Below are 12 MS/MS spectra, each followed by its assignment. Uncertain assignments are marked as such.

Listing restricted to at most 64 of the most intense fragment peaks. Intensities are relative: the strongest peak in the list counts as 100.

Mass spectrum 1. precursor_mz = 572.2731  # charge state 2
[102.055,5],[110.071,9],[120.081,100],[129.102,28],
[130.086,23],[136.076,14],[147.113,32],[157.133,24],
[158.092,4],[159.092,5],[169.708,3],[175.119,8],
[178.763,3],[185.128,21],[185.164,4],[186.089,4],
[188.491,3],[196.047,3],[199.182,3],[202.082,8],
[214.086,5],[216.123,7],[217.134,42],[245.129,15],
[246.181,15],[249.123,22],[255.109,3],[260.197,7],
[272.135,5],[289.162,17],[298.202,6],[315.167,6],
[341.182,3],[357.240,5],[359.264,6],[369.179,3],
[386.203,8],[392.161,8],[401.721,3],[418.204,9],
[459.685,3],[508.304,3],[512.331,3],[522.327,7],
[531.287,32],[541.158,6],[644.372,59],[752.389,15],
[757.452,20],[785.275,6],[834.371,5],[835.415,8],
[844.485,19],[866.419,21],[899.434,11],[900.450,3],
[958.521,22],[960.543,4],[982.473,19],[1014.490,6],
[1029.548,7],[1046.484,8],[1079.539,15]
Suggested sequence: PFM[Oxidation]DDYLVK - 0.99
Modifications: oxidation on M3
Chemical formula: C53H78N10O16S
Intensity explained: 42%
Cleavages seen: 7 of 8
Source protein: Apolipoprotein A-Ib (apoa1b, A0A0R4IKF0)
Order not shown by the fragments: none
Fragment annotation: 147.113: y1; 246.181: y2; 359.264: y3; 522.327: y4; 752.389: y6; 1046.484: y8; 245.129: b2; 392.161: b3; 785.275: b6; 129.102: y1-18; 130.086: y1-17; 835.415: y7-64; 834.371: b7-64; 217.134: a2; 541.158: internal-M[Oxidation]DDY; 120.081: imm(F); 136.076: imm(Y)

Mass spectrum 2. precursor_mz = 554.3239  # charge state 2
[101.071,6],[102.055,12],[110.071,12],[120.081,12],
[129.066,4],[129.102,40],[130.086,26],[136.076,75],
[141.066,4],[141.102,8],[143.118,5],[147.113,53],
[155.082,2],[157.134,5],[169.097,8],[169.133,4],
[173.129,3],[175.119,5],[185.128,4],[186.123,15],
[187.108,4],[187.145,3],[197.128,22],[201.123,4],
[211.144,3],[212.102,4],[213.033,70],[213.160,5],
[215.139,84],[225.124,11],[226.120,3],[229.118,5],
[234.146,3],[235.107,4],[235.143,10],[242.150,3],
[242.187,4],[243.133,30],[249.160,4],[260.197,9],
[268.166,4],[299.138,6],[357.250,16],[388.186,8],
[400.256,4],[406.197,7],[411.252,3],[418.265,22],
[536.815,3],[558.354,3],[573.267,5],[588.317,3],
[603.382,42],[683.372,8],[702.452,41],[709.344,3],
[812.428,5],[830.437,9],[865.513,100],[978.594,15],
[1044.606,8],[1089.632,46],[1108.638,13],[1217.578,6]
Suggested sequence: ELYVK[Carbamidomethyl]GTIK - 0.75
Fragment annotation: 147.113: y1; 260.197: y2; 418.265: y4; 603.382: y5; 702.452: y6; 865.513: y7; 978.594: y8; 243.133: b2; 406.197: b3; 129.102: y1-18; 130.086: y1-17; 242.187: y2-18; 400.256: y4-18; 201.123: y4-17^2+; 225.124: b2-18; 388.186: b3-18; 830.437: b7-18; 102.055: a1; 215.139: a2; 136.076: imm(Y)

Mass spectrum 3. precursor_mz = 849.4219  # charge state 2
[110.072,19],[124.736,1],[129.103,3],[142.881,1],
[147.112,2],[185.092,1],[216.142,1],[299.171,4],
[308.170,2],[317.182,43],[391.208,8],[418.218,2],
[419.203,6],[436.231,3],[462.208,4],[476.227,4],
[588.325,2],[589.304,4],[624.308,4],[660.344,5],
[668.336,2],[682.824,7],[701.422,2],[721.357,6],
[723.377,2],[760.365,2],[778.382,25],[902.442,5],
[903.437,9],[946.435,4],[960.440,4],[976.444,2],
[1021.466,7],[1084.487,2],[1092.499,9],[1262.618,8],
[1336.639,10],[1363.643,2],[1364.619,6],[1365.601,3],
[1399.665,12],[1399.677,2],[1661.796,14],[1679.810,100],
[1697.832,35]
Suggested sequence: QGLHGLAGADGPP[Oxidation]GHP[Oxidation]GK - 0.70
Fragment annotation: 147.112: y1; 317.182: y3; 624.308: y6; 721.357: y7; 778.382: y8; 1021.466: y11; 1092.499: y12; 1262.618: y14; 1399.677: y15; 299.171: b3; 436.231: b4; 129.103: y1-18; 946.435: y10-18; 418.218: b4-18; 419.203: b4-17; 476.227: b5-17; 588.325: b6-18; 589.304: b6-17; 660.344: b7-17; 902.442: b10-18; 903.437: b10-17; 960.440: b11-17; 1363.643: b15-18; 1364.619: b15-17; 682.824: b15-17^2+; 1697.832: prec; 308.170: internal-GLH; 110.072: imm(H)

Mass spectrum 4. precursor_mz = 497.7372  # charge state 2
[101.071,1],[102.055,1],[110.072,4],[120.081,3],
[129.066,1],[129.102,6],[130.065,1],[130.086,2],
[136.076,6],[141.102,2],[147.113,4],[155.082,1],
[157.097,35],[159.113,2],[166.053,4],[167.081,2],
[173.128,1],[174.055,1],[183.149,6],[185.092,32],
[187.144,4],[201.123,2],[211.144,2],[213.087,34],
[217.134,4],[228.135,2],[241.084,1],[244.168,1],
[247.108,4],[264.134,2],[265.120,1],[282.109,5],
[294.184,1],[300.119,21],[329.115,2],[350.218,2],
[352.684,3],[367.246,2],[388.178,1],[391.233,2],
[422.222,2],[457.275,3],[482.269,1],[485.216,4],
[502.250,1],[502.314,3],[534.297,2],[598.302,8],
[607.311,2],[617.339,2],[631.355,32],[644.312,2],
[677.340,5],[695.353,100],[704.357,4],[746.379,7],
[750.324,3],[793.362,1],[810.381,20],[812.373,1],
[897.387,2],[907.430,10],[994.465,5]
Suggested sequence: SPDPLRYM[Oxidation] - 0.99
Modifications: oxidation on M8
Chemical formula: C43H67N11O14S
Intensity explained: 79%
Cleavages seen: 7 of 7
Source protein: Collagen type II, alpha-1b (col2a1b, L0S5L0)
Specificity: one end was not made by the enzyme
Order not shown by the fragments: none
Fragment annotation: 166.053: y1; 329.115: y2; 485.216: y3; 598.302: y4; 695.353: y5; 810.381: y6; 907.430: y7; 185.092: b2; 300.119: b3; 102.055: y1-64; 265.120: y2-64; 631.355: y5-64; 746.379: y6-64; 793.362: y6-17; 167.081: b2-18; 282.109: b3-18; 157.097: a2; 994.465: prec; 183.149: internal-PL-28; 211.144: internal-PL; 213.087: internal-PD; 367.246: internal-PLR; 482.269: internal-DPLR; 136.076: imm(Y)

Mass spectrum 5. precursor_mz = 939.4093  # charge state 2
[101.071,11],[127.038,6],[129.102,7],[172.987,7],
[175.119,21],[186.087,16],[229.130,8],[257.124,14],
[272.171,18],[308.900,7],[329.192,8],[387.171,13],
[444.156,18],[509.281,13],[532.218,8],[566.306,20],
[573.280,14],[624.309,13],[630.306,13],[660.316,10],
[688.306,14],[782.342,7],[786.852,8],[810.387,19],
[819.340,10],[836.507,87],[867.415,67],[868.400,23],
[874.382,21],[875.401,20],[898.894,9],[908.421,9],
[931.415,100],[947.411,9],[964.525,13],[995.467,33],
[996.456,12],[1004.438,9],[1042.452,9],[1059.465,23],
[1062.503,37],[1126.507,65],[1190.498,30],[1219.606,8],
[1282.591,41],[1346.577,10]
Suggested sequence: AGGAQM[Oxidation]GVMQGPM[Oxidation]GPM[Oxidation]GPR - 0.35; or AGGAQM[Oxidation]GVMQGPM[Oxidation]GP[Oxidation]MGPR - 0.20; or AGGAQM[Oxidation]GVMQGP[Oxidation]MGPM[Oxidation]GPR - 0.15; or AGGAQM[Oxidation]GVMQGP[Oxidation]MGP[Oxidation]MGPR - 0.05
Fragment annotation (top candidate): 175.119: y1; 272.171: y2; 329.192: y3; 573.280: y5; 630.306: y6; 874.382: y8; 931.415: y9; 1059.465: y10; 1190.498: y11; 1346.577: y13; 186.087: b3; 257.124: b4; 532.218: b6; 688.306: b8; 819.340: b9; 947.411: b10; 1004.438: b11; 509.281: y5-64; 566.306: y6-64; 810.387: y8-64; 867.415: y9-64; 995.467: y10-64; 1042.452: y10-17; 1126.507: y11-64; 624.309: b8-64; 101.071: a2; 229.130: a4; 660.316: a8

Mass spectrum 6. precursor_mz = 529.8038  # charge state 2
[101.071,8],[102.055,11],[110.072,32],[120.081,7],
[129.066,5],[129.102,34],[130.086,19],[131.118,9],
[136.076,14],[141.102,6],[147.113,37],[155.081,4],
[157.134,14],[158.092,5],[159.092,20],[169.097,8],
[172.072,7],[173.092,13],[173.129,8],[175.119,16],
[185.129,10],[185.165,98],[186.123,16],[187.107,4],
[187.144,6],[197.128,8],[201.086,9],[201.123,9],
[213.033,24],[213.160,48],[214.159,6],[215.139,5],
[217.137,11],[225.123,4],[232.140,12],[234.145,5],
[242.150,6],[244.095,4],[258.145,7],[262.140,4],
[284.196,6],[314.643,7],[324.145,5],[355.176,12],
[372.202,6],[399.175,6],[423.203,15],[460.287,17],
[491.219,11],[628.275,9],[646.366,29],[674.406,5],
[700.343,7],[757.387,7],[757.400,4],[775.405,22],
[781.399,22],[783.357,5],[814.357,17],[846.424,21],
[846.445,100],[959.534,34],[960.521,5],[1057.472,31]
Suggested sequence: VLAEWK[Carbamidomethyl]QK - 0.75
Fragment annotation: 147.113: y1; 460.287: y3; 646.366: y4; 775.405: y5; 846.445: y6; 959.534: y7; 213.160: b2; 284.196: b3; 129.102: y1-18; 130.086: y1-17; 258.145: y2-17; 757.400: y5-18; 185.165: a2; 157.134: internal-LA-28; 173.092: internal-AE-28; 185.129: internal-LA; 201.086: internal-AE; 372.202: internal-WK[Carbamidomethyl]; 101.071: imm(Q); 102.055: imm(E); 159.092: imm(W)

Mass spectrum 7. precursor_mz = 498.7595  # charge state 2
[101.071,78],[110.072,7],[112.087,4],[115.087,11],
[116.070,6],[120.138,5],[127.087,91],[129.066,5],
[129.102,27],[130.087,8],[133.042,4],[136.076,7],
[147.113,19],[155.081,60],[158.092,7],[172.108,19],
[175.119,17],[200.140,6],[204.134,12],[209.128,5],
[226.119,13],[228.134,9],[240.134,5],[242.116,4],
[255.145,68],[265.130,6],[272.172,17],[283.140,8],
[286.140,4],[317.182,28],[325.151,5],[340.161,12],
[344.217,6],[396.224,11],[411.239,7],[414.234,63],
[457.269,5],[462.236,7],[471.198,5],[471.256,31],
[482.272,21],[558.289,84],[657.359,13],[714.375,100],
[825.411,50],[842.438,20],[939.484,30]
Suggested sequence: GPQGVSGPP[Oxidation]GK - 0.75
Fragment annotation: 147.113: y1; 204.134: y2; 317.182: y3; 414.234: y4; 471.256: y5; 558.289: y6; 657.359: y7; 714.375: y8; 842.438: y9; 939.484: y10; 155.081: b2; 283.140: b3; 340.161: b4; 129.102: y1-18; 130.087: y1-17; 396.224: y4-18; 825.411: y9-17; 265.130: b3-18; 127.087: a2; 255.145: a3; 226.119: internal-PQ; 325.151: internal-GPP[Oxidation]G; 101.071: imm(Q)

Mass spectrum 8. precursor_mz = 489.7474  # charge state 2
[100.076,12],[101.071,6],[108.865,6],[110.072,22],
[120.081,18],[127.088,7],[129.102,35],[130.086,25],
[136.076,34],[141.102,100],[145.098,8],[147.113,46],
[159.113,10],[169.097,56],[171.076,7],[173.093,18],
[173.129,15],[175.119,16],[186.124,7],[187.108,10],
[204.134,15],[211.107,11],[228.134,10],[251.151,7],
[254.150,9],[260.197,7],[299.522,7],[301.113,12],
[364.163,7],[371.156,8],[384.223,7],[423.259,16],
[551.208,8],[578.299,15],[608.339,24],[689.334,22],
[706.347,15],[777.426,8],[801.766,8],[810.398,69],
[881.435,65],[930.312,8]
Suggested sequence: PASDGGAYIK - 0.99
Modifications: none
Chemical formula: C43H67N11O15
Intensity explained: 62%
Cleavages seen: 6 of 9
Source protein: Titin isoform X1 (ttn.1, A0AC58GHJ4)
Order not shown by the fragments: S3-D4, G5-A7
Fragment annotation: 147.113: y1; 260.197: y2; 423.259: y3; 608.339: y6; 810.398: y8; 881.435: y9; 169.097: b2; 371.156: b4; 129.102: y1-18; 130.086: y1-17; 141.102: a2; 228.134: a3; 301.113: internal-DGGA; 136.076: imm(Y)

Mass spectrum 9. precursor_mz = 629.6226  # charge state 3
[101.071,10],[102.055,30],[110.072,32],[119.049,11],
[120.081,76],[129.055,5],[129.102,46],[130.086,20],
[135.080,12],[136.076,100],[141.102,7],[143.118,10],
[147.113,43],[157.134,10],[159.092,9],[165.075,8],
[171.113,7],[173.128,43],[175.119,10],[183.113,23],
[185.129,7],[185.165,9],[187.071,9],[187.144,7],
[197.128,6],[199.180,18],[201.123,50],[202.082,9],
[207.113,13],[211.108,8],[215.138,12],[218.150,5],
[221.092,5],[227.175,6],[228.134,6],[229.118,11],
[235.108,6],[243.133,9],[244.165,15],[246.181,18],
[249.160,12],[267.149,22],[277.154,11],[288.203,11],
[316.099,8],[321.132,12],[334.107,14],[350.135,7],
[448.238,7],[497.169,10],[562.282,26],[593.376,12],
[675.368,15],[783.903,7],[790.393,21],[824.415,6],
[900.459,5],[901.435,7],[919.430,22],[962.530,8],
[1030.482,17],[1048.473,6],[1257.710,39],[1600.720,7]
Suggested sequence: EVYGEM[Oxidation]LEEDINSDVK with an M+1 precursor - 0.90
Modifications: oxidation on M6
Chemical formula: C79H124N18O33S
Intensity explained: 45%
Cleavages seen: 9 of 15
Source protein: Annexin (anxa1c, Q804H0)
Order not shown by the fragments: E1-V2, Y3-L7, S13-D14
Fragment annotation: 147.113: y1; 246.181: y2; 448.238: y4; 562.282: y5; 675.368: y6; 790.393: y7; 919.430: y8; 1048.473: y9; 229.118: b2; 129.102: y1-18; 130.086: y1-17; 901.435: y8-18; 1030.482: y9-18; 211.108: b2-18; 102.055: a1; 201.123: a2; 334.107: internal-GEM[Oxidation]; 350.135: internal-YGE; 497.169: internal-YGEM[Oxidation]; 136.076: imm(Y)

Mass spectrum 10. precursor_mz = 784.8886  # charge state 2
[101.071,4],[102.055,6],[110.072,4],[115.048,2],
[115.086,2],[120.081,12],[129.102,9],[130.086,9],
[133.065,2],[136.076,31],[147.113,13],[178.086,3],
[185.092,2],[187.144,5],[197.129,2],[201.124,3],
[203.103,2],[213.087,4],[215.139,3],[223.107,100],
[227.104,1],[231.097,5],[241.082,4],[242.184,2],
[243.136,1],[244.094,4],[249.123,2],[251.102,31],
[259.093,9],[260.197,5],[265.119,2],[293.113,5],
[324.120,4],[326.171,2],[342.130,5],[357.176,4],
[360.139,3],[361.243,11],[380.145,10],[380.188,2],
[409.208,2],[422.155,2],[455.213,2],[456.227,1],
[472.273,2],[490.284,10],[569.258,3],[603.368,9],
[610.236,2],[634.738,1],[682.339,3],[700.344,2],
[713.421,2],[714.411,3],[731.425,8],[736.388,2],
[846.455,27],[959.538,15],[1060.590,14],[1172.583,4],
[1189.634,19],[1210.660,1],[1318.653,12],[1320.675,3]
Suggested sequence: SYEETLDQLETLK - 0.99
Modifications: none
Chemical formula: C68H109N15O27
Intensity explained: 87%
Cleavages seen: 11 of 12
Specificity: one end was not made by the enzyme
Order not shown by the fragments: S1-Y2
Fragment annotation: 147.113: y1; 260.197: y2; 361.243: y3; 490.284: y4; 603.368: y5; 731.425: y6; 846.455: y7; 959.538: y8; 1060.590: y9; 1189.634: y10; 1318.653: y11; 251.102: b2; 380.145: b3; 610.236: b5; 129.102: y1-18; 130.086: y1-17; 242.184: y2-18; 472.273: y4-18; 713.421: y6-18; 714.411: y6-17; 1172.583: y10-17; 223.107: a2; 187.144: internal-TL-28; 197.129: internal-TL-18; 203.103: internal-ET-28; 213.087: internal-ET-18; 215.139: internal-TL; 231.097: internal-ET; 241.082: internal-EE-18; 243.136: internal-LE; 244.094: internal-DQ; 259.093: internal-EE; 265.119: internal-YE-28; 293.113: internal-YE; 342.130: internal-EET-18; 357.176: internal-LDQ; 360.139: internal-EET; 422.155: internal-YEE; 101.071: imm(Q); 102.055: imm(E); 136.076: imm(Y)

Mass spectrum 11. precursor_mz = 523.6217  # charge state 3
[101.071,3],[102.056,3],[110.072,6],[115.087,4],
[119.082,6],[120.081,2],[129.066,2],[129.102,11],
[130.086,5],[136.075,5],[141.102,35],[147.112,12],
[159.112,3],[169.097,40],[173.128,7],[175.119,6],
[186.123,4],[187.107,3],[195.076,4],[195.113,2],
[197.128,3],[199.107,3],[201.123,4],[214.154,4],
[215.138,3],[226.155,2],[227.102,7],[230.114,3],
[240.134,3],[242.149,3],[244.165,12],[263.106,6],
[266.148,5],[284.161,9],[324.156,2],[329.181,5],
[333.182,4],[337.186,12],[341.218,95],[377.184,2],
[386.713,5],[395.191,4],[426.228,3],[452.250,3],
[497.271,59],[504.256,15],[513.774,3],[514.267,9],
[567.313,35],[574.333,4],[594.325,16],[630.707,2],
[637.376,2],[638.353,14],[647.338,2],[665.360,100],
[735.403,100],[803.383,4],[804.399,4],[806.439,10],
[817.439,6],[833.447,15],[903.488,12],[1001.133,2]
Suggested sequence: KAEPAPAPAPAPEPPK with an M+1 precursor - 0.99
Modifications: none
Chemical formula: C72H114N18O21
Intensity explained: 82%
Cleavages seen: 11 of 15
Source protein: Myosin, light chain 1, alkali; skeletal, fast (myl1, Q6P0G6)
Order not shown by the fragments: K1-E3, P4-A5, P12-E13
Fragment annotation: 147.112: y1; 244.165: y2; 341.218: y3; 567.313: y5; 284.161: y5^2+; 638.353: y6; 735.403: y7; 806.439: y8; 903.488: y9; 452.250: y9^2+; 329.181: b3; 497.271: b5; 594.325: b6; 665.360: b7; 333.182: b7^2+; 833.447: b9; 129.102: y1-18; 130.086: y1-17; 226.155: y2-18; 240.134: b5-18^2+; 141.102: internal-PA-28; 169.097: internal-PA; 195.113: internal-PP; 199.107: internal-EP-28; 227.102: internal-EP; 266.148: internal-PAP; 324.156: internal-PEP; 337.186: internal-PAPA; 395.191: internal-EPAP; 102.056: imm(E)

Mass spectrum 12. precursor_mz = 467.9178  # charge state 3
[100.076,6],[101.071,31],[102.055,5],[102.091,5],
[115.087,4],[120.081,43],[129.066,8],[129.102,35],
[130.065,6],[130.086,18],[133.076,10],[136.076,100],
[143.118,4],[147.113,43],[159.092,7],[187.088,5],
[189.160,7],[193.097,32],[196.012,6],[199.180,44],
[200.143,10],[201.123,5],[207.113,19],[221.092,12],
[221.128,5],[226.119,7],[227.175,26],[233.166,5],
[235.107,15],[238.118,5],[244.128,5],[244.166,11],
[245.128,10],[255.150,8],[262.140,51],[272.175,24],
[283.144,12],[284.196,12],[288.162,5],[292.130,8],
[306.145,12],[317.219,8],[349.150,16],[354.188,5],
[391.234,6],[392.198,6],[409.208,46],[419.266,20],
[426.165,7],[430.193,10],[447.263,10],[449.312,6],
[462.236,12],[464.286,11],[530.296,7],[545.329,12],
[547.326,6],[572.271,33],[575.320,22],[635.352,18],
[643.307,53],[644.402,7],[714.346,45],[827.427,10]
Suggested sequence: LLGYQLAAYFDK - 0.99
Modifications: none
Chemical formula: C68H100N14O18
Intensity explained: 74%
Cleavages seen: 10 of 11
Order not shown by the fragments: none
Fragment annotation: 147.113: y1; 262.140: y2; 409.208: y3; 572.271: y4; 643.307: y5; 714.346: y6; 827.427: y7; 227.175: b2; 284.196: b3; 447.263: b4; 575.320: b5; 129.102: y1-18; 130.086: y1-17; 244.128: y2-18; 199.180: a2; 419.266: a4; 547.326: a5; 193.097: internal-GY-28; 207.113: internal-AY-28; 221.092: internal-GY; 235.107: internal-AY; 292.130: internal-YQ; 306.145: internal-AAY; 349.150: internal-GYQ; 426.165: internal-YFD; 462.236: internal-LGYQ; 101.071: imm(Q); 120.081: imm(F); 136.076: imm(Y)

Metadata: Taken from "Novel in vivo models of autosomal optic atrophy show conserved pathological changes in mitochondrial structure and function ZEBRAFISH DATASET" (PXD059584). Sampled organism(s): Danio rerio. The protein sample was treated with trypsin for digestion. Data were collected on Q Exactive. Processing: isotope clusters collapsed and converted to charge 1; other peaks left as measured.